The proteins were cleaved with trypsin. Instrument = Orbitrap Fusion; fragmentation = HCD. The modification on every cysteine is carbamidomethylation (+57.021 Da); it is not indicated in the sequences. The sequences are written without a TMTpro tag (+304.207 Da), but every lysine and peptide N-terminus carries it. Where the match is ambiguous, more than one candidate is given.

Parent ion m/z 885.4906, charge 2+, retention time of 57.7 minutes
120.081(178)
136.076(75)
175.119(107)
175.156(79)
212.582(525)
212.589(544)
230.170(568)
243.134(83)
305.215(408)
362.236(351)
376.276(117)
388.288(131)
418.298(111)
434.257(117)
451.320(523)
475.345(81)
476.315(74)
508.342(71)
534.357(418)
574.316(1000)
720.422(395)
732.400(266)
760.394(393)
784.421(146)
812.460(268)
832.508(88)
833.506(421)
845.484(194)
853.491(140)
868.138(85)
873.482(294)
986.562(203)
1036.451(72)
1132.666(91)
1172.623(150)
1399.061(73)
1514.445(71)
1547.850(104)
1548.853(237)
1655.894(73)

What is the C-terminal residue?
K = lysine.

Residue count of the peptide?
It has 10 residues.

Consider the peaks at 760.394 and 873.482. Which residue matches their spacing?
The spacing of 113.088 matches leucine or isoleucine (L/I), whose residue mass is 113.084.

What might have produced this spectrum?
GPDWILGEM(+15.99)K
Probability correct: 99%
Other candidates: none close

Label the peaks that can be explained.
305.215 intact tag
362.236 b1
451.320 y1
534.357 y2-CH4SO
574.316 b3
720.422 y4-CH4SO
732.400 a4
760.394 b4
784.421 y4
833.506 y5-CH4SO
845.484 a5
853.491 p-CH4SO++
873.482 b5
986.562 b6
1132.666 y7-CH4SO
1172.623 b8

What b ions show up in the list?
b1, b3, b4, b5, b6 and b8.

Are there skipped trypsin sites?
No.

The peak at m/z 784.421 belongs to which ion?
The peak at m/z 784.421 belongs to y4, i.e. the last 4 residues (GEMK), charge 1+.